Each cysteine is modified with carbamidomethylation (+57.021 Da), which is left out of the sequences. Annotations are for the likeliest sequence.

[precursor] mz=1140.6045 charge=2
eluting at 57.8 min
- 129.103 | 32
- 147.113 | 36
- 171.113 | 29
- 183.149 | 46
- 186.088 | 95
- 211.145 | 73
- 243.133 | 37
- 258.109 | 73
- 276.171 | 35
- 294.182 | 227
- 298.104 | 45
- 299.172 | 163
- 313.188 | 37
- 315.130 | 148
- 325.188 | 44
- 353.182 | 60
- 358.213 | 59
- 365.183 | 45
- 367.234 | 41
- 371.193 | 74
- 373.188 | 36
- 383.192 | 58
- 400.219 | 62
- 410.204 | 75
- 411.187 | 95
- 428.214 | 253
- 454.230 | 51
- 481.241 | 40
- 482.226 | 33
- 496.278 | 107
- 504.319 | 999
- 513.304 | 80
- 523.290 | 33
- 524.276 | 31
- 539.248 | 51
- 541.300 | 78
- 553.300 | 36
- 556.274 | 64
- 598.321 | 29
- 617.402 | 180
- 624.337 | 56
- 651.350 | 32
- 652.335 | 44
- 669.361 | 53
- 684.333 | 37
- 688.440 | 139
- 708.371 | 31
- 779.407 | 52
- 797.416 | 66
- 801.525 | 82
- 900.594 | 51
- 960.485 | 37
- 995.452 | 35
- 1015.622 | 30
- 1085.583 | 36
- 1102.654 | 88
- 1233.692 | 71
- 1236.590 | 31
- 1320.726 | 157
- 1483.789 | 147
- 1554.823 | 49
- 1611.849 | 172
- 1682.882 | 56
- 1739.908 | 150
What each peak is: 129.103 -> y1-H2O, 147.113 -> y1, 171.113 -> b2, 183.149 -> LP-CO internal, 186.088 -> GQ internal, 211.145 -> LP internal, 243.133 -> EL internal, 258.109 -> QE internal, 276.171 -> y2-H2O, 294.182 -> y2, 299.172 -> b3, 315.130 -> GQE internal, 353.182 -> QEL-H2O internal, 358.213 -> PIF internal, 371.193 -> QEL internal, 400.219 -> a4, 410.204 -> b4-H2O, 411.187 -> b4-NH3, 428.214 -> b4, 504.319 -> y4, 513.304 -> a5, 523.290 -> b5-H2O, 524.276 -> b5-NH3, 541.300 -> b5, 598.321 -> b6, 617.402 -> y5, 651.350 -> b7-H2O, 652.335 -> b7-NH3, 669.361 -> b7, 688.440 -> y6, 708.371 -> b8-H2O, 779.407 -> b9-H2O, 797.416 -> b9, 801.525 -> y7, 900.594 -> y8, 960.485 -> b10, 1015.622 -> y9, 1102.654 -> y10, 1233.692 -> y11, 1320.726 -> y12, 1483.789 -> y13, 1554.823 -> y14, 1611.849 -> y15, 1682.882 -> y16, 1739.908 -> y17
Plausible peptides:
* IGQELGAGAYSMSDVLALPIFK	99%
Theoretical neutral mass: 2279.1872 Da
Measured neutral mass: 2279.194 Da

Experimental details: The sample material stems from Homo sapiens. MS2 fragmentation method: HCD.